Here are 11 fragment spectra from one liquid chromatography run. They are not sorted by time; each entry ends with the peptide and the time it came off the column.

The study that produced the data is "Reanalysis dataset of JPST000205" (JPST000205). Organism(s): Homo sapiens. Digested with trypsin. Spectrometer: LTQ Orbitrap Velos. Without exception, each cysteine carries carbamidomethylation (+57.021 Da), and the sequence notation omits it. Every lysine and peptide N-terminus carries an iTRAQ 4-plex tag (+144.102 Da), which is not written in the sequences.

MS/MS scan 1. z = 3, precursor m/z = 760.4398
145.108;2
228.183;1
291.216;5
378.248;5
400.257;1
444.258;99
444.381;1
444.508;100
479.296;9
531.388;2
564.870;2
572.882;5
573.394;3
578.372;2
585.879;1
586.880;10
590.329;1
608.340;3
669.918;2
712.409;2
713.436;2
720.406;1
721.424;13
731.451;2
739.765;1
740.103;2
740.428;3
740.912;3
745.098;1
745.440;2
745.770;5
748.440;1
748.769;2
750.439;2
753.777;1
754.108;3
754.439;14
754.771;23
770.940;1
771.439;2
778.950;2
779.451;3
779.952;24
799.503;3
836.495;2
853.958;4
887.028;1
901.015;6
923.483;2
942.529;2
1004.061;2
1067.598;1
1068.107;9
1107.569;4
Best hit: KRPETKPSSDLETSK
Confidence in the match: 99%
Peak identities: 145.108: whole tag, 291.216: y1, 378.248: y2, 400.257: b4^2+, 479.296: y3, 578.372: b6-17^2+, 586.880: b6^2+, 590.329: y4-18, 608.340: y4, 669.918: b8-18^2+, 713.436: b9-18^2+, 721.424: y5, 740.912: y11^2+, 754.439: parent-18^3+, 754.771: parent-17^3+, 770.940: b10-18^2+, 771.439: b10-17^2+, 779.952: b10^2+, 799.503: b4, 836.495: b11^2+, 853.958: y13^2+, 901.015: b12^2+, 923.483: y7, 942.529: b13-18^2+, 1107.569: y9
RT (min): 15.5

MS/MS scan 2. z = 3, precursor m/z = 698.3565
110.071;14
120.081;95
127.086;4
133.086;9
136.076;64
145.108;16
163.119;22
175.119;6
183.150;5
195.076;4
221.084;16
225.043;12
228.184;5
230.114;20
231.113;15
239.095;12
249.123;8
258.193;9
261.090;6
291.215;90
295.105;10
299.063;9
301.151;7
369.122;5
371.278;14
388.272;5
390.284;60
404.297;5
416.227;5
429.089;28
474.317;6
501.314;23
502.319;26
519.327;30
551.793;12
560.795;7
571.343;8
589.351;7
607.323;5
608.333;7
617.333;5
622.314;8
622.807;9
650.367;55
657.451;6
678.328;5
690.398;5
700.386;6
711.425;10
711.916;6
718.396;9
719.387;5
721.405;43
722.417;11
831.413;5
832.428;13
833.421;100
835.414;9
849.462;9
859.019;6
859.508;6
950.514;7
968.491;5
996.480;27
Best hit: LLMSEDYFTQAMEVK
Confidence in the match: 99%
Peak identities: 120.081: Imm-F, 136.076: Imm-Y, 145.108: whole tag, 230.114: internal TQ, 231.113: internal FT-18, 249.123: internal FT, 258.193: b1, 261.090: internal ME, 291.215: y1, 301.151: internal TQA, 371.278: b2, 390.284: y2, 416.227: y6-18^2+, 501.314: y3-18, 502.319: b3, 519.327: y3, 571.343: b4-18, 589.351: b4, 622.314: y9-17^2+, 650.367: y4, 690.398: a5, 700.386: b5-18, 718.396: b5, 721.405: y5, 833.421: b6, 849.462: y6, 950.514: y7, 968.491: a7, 996.480: b7
RT (min): 108.1

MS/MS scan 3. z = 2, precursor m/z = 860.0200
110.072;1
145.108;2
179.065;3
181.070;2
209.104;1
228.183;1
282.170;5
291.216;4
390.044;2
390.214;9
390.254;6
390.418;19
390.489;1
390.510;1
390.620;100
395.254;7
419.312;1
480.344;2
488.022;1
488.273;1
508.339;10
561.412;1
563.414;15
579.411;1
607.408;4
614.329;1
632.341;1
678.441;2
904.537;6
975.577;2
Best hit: HLLVHAPEDKK
Confidence in the match: 99%
Peak identities: 110.072: Imm-H, 282.170: b1, 291.216: y1, 395.254: b2, 480.344: a3, 508.339: b3, 563.414: y2, 579.411: a4, 607.408: b4, 614.329: internal PEDK, 678.441: y3, 904.537: y5, 975.577: y6
RT (min): 22.3

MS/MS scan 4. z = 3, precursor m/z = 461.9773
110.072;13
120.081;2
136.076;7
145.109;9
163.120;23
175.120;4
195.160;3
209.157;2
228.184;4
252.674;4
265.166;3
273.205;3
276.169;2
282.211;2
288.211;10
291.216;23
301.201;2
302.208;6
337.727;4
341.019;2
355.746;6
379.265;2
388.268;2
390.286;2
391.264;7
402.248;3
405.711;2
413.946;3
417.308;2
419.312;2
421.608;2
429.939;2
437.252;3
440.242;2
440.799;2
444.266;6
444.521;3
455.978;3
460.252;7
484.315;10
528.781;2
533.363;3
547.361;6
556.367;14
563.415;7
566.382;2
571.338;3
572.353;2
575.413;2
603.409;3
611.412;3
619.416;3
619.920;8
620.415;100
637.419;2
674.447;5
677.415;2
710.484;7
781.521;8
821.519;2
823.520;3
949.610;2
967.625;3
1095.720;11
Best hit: KSVAFKK
Confidence in the match: 99%
Peak identities: 120.081: Imm-F, 145.109: whole tag, 209.157: b1^2+, 252.674: b2^2+, 273.205: y1-18, 282.211: y2^2+, 291.216: y1, 302.208: b3^2+, 337.727: b4^2+, 355.746: y3^2+, 391.264: y4^2+, 417.308: b1, 440.799: y5^2+, 455.978: parent-18^3+, 484.315: y6^2+, 547.361: b6^2+, 563.415: y2, 575.413: a3, 603.409: b3, 674.447: b4, 710.484: y3, 781.521: y4, 821.519: b5, 949.610: y6-18, 967.625: y6
RT (min): 16.4

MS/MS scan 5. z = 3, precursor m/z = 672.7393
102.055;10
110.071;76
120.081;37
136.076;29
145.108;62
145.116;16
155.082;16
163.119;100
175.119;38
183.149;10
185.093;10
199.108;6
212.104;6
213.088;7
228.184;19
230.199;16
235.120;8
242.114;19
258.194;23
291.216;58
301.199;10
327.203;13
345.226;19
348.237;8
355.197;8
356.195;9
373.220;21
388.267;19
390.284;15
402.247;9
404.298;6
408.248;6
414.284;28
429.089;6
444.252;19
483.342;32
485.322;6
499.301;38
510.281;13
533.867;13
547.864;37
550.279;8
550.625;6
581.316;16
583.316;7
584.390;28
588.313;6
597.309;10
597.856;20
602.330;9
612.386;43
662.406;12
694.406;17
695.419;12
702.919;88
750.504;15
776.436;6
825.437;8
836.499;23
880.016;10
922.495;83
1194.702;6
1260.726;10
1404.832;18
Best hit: LSPGIPLKPMLAHPTR
Confidence in the match: 99%
Peak identities: 110.071: Imm-H, 155.082: internal PG, 175.119: y1, 185.093: internal SP, 199.108: internal PT, 230.199: a1, 235.120: internal HP, 242.114: internal SPG, 258.194: b1, 345.226: b2, 355.197: internal SPGI, 356.195: y3-17, 373.220: y3, 414.284: a3, 483.342: internal PLK, 499.301: b4, 510.281: y4, 547.864: b8^2+, 550.279: internal PMLAH, 581.316: y5, 584.390: a5, 597.856: y9^2+, 612.386: b5, 694.406: y6, 702.919: y11^2+, 750.504: internal PGIPLK, 825.437: y7, 836.499: y14^2+, 880.016: y15^2+, 922.495: y8, 1194.702: y9, 1404.832: y11
RT (min): 67.9

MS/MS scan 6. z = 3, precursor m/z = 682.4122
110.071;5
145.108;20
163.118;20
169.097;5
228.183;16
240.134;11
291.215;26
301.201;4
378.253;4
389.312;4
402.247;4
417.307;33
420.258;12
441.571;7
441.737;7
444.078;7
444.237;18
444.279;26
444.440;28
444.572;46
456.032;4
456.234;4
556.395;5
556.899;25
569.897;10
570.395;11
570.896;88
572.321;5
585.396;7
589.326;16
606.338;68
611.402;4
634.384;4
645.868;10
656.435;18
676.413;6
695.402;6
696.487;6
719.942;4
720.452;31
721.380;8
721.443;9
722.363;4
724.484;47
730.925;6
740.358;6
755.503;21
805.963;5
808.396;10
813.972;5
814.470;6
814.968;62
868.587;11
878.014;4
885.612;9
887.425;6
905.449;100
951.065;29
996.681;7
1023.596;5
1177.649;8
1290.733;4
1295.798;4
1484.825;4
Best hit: KPAAVLKPSDWEK
Confidence in the match: 99%
Peak identities: 145.108: whole tag, 169.097: internal PA, 240.134: internal PAA, 291.215: y1, 378.253: b5^2+, 389.312: a1, 402.247: y2-18, 417.307: b1, 420.258: y2, 556.395: internal AVLK, 570.896: b7^2+, 572.321: internal KPSD, 585.396: b3, 589.326: y7^2+, 606.338: y3, 645.868: y8^2+, 656.435: b4, 676.413: parent-18^3+, 695.402: y9^2+, 720.452: b10^2+, 724.484: internal PAAVLK, 730.925: y10^2+, 755.503: b5, 805.963: y12-18^2+, 808.396: y5, 814.968: y12^2+, 868.587: b6, 878.014: b12^2+, 905.449: y6, 1177.649: y7, 1290.733: y8
RT (min): 48.2

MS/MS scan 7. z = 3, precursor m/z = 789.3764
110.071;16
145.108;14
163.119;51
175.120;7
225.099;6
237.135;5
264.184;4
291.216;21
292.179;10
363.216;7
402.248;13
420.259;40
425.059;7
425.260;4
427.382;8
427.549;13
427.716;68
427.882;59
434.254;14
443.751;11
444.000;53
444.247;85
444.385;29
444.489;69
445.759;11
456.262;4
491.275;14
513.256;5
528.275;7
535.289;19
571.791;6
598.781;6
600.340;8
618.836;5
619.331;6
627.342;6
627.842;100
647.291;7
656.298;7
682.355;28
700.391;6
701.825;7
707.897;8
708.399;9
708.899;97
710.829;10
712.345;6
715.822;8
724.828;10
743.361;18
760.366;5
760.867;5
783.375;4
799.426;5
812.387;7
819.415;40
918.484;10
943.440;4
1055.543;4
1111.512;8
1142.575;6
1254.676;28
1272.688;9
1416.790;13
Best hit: FAAGHDAEGSHSHVHFDEK
Confidence in the match: 99%
Peak identities: 110.071: Imm-H, 145.108: whole tag, 264.184: a1, 291.216: y1, 292.179: b1, 363.216: b2, 402.248: y2-18, 420.259: y2, 434.254: b3, 491.275: b4, 528.275: y7^2+, 535.289: y3, 571.791: y8^2+, 647.291: b12-18^2+, 656.298: b12^2+, 682.355: y4, 712.345: y11^2+, 715.822: b13-18^2+, 724.828: b13^2+, 743.361: b6, 783.375: parent-18^3+, 812.387: y13^2+, 819.415: y5, 918.484: y6, 943.440: b8, 1055.543: y7, 1142.575: y8
RT (min): 26.9

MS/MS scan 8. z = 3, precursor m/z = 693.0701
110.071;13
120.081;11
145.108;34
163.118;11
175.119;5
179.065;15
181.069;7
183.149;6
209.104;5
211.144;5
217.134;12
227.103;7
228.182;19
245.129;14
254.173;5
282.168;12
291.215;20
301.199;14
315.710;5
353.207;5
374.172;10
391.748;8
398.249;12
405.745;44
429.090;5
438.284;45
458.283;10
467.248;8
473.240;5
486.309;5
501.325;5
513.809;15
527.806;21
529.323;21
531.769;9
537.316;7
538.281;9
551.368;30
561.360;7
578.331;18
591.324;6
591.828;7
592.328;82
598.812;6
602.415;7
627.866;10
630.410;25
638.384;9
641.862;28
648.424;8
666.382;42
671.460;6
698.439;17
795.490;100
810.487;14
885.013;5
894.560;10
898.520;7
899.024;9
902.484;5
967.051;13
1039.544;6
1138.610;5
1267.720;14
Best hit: HANAKPFEVPFLKF
Confidence in the match: 99%
Peak identities: 110.071: Imm-H, 120.081: Imm-F, 145.108: whole tag, 217.134: internal PF-28, 245.129: internal PF, 254.173: a1, 282.168: b1, 353.207: b2, 374.172: internal PFE, 398.249: y5^2+, 405.745: b5^2+, 438.284: y2, 458.283: internal NAK, 467.248: b3, 473.240: internal PFEV, 527.806: b7^2+, 529.323: internal ANAK, 538.281: b4, 551.368: y3, 592.328: b8^2+, 630.410: internal PFLK, 641.862: b9^2+, 698.439: y4, 795.490: y5, 810.487: b5, 894.560: y6, 898.520: y13^2+, 899.024: y13^2+ isotope, 1267.720: y9
RT (min): 92.7

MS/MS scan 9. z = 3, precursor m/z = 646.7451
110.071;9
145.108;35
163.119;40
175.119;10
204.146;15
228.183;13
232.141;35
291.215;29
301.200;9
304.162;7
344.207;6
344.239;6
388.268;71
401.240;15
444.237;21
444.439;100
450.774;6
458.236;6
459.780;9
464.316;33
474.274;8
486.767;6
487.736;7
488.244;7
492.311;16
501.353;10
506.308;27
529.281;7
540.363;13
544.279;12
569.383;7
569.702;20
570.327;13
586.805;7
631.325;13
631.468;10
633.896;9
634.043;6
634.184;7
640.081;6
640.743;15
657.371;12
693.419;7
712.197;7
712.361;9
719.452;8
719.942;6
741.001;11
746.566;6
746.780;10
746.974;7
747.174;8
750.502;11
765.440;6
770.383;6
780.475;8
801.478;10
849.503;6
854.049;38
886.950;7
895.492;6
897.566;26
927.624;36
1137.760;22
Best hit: SPEAKPLPGKLPK
Confidence in the match: 99%
Peak identities: 145.108: whole tag, 204.146: a1, 232.141: b1, 291.215: y1, 301.200: a2, 344.239: internal AK, 388.268: y2, 401.240: b5^2+, 458.236: b3, 464.316: y6^2+, 501.353: y3, 506.308: b7^2+, 540.363: internal LPGK, 569.383: y8^2+, 569.702: y12^3+, 640.743: parent-18^3+, 741.001: y10^2+, 750.502: internal PLPGKL, 780.475: internal PEAKPL, 801.478: b5, 854.049: y12^2+, 927.624: y6, 1137.760: y8
RT (min): 35.4

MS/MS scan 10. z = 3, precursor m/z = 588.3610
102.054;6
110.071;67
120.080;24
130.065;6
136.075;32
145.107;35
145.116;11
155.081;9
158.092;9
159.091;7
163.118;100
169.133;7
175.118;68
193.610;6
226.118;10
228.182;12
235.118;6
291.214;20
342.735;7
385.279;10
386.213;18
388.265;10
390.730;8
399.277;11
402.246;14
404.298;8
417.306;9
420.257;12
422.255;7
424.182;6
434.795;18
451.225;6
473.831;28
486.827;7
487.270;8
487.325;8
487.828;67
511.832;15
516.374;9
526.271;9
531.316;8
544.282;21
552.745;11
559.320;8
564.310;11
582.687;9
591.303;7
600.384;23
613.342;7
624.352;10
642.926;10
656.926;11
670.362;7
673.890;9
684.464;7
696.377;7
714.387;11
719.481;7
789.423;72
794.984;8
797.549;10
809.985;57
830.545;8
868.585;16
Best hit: KVWKPQLFER
Confidence in the match: 99%
Peak identities: 102.054: Imm-E, 120.080: Imm-F, 158.092: y1-17, 159.091: Imm-W, 175.118: y1, 226.118: y3^2+, 386.213: y6-18^2+, 417.306: b1, 451.225: y3, 487.828: b4^2+, 516.374: b2, 531.316: y7^2+, 564.310: y4, 582.687: parent-17^3+, 600.384: b6^2+, 624.352: y8^2+, 656.926: b7^2+, 673.890: y9^2+, 789.423: y6, 794.984: b9^2+
RT (min): 55.8

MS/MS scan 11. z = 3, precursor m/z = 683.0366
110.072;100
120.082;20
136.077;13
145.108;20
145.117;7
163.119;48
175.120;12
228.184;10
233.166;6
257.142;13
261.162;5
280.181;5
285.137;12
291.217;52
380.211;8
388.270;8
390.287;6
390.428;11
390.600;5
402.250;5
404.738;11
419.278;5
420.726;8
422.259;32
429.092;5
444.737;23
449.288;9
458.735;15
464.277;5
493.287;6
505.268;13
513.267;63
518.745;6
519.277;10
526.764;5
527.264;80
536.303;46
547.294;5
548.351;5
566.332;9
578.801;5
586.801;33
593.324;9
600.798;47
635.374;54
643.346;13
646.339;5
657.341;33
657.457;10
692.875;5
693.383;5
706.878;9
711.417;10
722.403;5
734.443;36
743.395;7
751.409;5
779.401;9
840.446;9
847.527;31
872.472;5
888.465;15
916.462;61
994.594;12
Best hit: YREWHHFLVVNMK
Confidence in the match: 99%
Peak identities: 110.072: Imm-H, 120.082: Imm-F, 136.077: Imm-Y, 233.166: internal FL-28, 257.142: internal HF-28, 261.162: internal FL, 280.181: a1, 285.137: internal HF, 291.217: y1, 422.259: y2, 458.735: b5^2+, 464.277: b2, 519.277: y3-17, 527.264: b6^2+, 536.303: y3, 566.332: y8^2+, 593.324: b3, 600.798: b7^2+, 635.374: y4, 657.341: b8^2+, 706.878: b9^2+, 734.443: y5, 751.409: a4, 779.401: b4, 847.527: y6, 888.465: a5, 916.462: b5, 994.594: y7
RT (min): 67.4